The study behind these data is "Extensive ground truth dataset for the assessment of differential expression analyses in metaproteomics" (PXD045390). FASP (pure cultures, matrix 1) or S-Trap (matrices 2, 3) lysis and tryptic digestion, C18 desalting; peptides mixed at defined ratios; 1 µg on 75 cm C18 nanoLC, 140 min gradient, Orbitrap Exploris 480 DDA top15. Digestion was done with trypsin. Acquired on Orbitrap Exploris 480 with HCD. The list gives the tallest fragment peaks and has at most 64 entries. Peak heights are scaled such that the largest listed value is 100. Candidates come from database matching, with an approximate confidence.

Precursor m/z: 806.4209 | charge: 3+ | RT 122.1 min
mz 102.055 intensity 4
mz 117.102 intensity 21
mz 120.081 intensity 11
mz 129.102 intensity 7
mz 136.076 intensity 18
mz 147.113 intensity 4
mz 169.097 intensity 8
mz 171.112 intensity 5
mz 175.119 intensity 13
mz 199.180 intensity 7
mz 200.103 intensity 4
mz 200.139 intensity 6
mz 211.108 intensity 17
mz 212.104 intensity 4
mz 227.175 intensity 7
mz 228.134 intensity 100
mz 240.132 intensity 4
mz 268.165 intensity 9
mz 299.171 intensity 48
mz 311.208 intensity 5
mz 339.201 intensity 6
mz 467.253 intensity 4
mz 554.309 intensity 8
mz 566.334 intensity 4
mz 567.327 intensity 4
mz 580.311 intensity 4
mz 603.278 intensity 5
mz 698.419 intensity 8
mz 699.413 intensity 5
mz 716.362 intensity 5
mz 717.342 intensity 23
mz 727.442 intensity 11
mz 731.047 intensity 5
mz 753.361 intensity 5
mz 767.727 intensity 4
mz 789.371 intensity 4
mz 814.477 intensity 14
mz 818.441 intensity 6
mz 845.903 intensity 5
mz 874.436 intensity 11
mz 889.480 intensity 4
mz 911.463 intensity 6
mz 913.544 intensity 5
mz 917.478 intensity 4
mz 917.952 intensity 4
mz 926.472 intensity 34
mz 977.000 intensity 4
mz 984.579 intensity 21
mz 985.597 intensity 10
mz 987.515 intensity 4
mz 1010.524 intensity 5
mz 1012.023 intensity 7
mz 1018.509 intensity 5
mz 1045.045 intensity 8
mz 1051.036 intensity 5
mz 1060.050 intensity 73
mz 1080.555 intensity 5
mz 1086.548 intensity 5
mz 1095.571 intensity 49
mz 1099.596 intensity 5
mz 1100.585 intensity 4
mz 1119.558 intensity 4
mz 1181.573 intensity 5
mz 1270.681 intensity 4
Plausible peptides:
#1 VQAPAVPSFANVVDAVSPAVVSVR, carrying a calcium ion in place of two protons (+37.947 Da) at an undetermined site: possible, 40%
Precursor neutral mass: 2416.241 Da
Fragment ions:
imm. F	120.081
internal AP	169.097
internal AV	171.112
y1	175.119
internal QA	200.103
a2	200.139
b2-NH3	211.108
b2	228.134
internal APA	240.132
internal PAV	268.165
b3	299.171
internal APAV	339.201
b5	467.253
b6	566.334
y14-H2O^2	716.362
y7	727.442
y8	814.477
y9	913.544
y18-H2O^2	917.478
y18-NH3^2	917.952
y18^2	926.472
y10	984.579
y21-H2O^2	1051.036
y21^2	1060.050
y22-H2O^2	1086.548
y22^2	1095.571
y11-H2O	1119.558